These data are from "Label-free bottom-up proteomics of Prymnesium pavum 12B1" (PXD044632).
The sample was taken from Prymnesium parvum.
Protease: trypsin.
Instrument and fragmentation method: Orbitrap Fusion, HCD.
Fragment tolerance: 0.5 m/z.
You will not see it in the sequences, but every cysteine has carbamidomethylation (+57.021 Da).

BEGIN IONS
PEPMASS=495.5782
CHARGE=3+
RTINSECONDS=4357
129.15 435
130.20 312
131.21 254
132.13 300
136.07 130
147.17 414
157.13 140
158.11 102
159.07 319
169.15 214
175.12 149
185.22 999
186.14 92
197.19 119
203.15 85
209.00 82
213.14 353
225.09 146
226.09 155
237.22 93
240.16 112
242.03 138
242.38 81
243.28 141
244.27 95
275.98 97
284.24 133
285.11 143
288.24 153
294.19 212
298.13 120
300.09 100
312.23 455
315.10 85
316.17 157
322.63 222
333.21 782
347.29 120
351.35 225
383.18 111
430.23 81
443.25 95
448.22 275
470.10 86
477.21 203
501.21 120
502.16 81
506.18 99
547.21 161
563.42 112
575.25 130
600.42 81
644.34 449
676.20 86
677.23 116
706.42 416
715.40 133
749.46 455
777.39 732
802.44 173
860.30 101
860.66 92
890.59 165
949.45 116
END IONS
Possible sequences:
1. NQGVHFSAPVDWK: 0.99
Mods: none; Formula: C68H97N19O19; Theoretical neutral mass: 1483.7208 Da; Intensity explained: 29%; Bonds covered: 9 of 12; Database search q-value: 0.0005; Taxon: Prymnesium parvum; Precursor neutral mass: 1483.713 Da; Order not shown by the fragments: N1-G3, V4-H5
Explained peaks: y1 (147.17), y2 (333.21), y3 (448.22), y4 (547.21), y5 (644.34), y6 (715.40), y7 (802.44), y8 (949.45), b3 (300.09), y1-H2O (129.15), y2-NH3 (316.17), y3-H2O (430.23), b2-NH3 (226.09), W immonium (159.07)